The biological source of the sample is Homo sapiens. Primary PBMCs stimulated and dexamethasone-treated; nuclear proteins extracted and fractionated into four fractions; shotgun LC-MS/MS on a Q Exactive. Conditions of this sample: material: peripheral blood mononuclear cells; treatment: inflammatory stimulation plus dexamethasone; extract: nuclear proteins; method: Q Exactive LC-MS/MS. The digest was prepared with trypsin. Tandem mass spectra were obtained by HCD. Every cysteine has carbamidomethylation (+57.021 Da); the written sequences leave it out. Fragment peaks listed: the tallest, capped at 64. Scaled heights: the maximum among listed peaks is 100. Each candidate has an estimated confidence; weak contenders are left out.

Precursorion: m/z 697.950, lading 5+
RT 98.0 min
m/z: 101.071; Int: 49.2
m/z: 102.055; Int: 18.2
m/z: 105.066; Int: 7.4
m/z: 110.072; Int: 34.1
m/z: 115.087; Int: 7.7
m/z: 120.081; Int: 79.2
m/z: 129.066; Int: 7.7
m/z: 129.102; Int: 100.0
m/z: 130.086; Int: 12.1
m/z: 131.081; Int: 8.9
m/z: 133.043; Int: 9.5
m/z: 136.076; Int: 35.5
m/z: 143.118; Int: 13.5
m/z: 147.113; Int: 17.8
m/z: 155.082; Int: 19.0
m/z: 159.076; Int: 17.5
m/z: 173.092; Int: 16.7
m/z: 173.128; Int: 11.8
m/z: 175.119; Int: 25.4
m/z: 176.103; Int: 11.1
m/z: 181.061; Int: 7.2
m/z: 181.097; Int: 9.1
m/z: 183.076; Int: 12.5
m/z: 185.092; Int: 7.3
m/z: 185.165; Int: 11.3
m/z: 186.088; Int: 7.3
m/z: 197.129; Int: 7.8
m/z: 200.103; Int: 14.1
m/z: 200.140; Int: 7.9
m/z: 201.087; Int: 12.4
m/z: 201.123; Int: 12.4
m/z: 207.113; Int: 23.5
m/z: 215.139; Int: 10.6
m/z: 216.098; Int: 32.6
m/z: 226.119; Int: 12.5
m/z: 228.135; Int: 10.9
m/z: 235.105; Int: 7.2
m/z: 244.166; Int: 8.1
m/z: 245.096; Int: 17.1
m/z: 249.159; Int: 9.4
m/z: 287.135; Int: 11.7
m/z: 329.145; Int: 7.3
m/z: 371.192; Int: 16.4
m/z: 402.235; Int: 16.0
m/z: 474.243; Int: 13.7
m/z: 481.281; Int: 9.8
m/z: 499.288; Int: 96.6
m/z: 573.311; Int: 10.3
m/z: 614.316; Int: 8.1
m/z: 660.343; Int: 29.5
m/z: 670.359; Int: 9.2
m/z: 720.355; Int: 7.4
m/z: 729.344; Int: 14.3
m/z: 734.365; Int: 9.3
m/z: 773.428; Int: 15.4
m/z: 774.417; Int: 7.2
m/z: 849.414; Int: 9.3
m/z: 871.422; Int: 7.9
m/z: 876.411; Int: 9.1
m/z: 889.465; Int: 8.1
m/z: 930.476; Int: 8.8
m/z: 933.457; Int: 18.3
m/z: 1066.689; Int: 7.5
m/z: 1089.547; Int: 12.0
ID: EAAQ(+0.98)EAVKLCDSYEIRPGKHLGVCISVANNR
P(correct): 0.70
Other contenders: EAAQEAVKLCDSYEIRPGKHLGVCISVANNR via the M+1 peak - 0.15
Deamidation and a 13C precursor both add about 1 Da.
Protein match: Heterogeneous nuclear ribonucleoprotein R (HNRNPR, O43390)
Species: Homo sapiens
Peak assignments for the first candidate: 175.119 -> y_1, 474.243 -> y_4, 573.311 -> y_5, 660.343 -> y_6, 773.428 -> y_7, 933.457 -> y_8, 1089.547 -> y_10, 201.087 -> b_2, 183.076 -> b_2-H2O, 102.055 -> a_1, 173.092 -> a_2, 110.072 -> immonium H, 133.043 -> immonium C(cam), 136.076 -> immonium Y